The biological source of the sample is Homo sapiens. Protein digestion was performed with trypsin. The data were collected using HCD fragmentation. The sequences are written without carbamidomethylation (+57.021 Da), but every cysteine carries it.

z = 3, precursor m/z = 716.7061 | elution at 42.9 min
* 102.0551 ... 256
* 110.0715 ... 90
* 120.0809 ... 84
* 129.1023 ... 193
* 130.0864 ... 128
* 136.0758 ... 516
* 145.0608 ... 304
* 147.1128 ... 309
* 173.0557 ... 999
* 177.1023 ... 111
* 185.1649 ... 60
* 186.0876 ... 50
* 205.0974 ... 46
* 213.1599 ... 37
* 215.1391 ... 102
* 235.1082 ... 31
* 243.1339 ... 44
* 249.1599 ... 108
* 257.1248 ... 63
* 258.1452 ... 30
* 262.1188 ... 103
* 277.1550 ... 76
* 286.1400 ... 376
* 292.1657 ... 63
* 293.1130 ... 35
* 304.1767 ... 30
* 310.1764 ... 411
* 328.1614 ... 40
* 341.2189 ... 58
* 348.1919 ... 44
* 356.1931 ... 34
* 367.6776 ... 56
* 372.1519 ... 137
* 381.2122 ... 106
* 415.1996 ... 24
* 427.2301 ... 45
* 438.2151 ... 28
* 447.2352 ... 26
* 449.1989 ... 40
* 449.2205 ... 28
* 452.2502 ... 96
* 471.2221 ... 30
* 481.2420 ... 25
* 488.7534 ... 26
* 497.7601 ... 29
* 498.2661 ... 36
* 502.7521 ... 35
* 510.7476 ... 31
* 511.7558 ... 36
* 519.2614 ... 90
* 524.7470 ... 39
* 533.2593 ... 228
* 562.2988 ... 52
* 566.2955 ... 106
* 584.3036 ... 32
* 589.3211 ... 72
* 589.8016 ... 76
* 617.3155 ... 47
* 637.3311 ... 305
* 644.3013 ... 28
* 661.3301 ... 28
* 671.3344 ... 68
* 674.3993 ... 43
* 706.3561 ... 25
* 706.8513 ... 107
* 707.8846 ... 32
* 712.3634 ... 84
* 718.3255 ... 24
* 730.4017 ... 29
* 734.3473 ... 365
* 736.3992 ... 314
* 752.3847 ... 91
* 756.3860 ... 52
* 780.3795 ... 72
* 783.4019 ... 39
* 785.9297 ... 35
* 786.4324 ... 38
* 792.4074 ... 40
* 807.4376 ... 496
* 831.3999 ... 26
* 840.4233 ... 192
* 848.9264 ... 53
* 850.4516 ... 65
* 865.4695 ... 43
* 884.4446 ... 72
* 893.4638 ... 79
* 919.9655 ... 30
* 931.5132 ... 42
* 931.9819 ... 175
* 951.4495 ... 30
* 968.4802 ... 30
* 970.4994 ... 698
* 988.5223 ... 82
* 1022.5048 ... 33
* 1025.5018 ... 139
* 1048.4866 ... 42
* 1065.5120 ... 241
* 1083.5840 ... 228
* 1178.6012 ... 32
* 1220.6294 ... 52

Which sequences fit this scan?
(carb)-ELYERPPHLYAVANAAYK
Est. probability: 99%

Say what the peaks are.
102.0551 → imm E
110.0715 → imm H
129.1023 → y1-H2O
130.0864 → y1-NH3
136.0758 → imm Y
145.0608 → a1
147.1128 → y1
173.0557 → b1
186.0876 → int. AN
235.1082 → int. YA
249.1599 → int. LY-CO
257.1248 → int. ANA
258.1452 → a2
277.1550 → int. LY
286.1400 → b2
292.1657 → y2-H2O
293.1130 → int. YE
310.1764 → y2
328.1614 → int. ANAA
348.1919 → int. LYA
356.1931 → int. AVAN
367.6776 → b5²⁺
381.2122 → y3
449.1989 → b3
452.2502 → y4
524.7470 → b8-NH3²⁺
533.2593 → b8²⁺
562.2988 → int. LYER
566.2955 → y5
589.8016 → b9²⁺
637.3311 → y6
671.3344 → b10²⁺
706.3561 → a5
706.8513 → b11²⁺
707.8846 → y13²⁺
734.3473 → b5
736.3992 → y7
756.3860 → b12²⁺
785.9297 → y14²⁺
786.4324 → y14²⁺ iso1
807.4376 → y8
831.3999 → b6
848.9264 → b14²⁺
850.4516 → y15²⁺
884.4446 → b15²⁺
919.9655 → b16²⁺
931.9819 → y16²⁺
970.4994 → y9
988.5223 → y17²⁺
1048.4866 → b8-NH3
1065.5120 → b8
1083.5840 → y10
1178.6012 → b9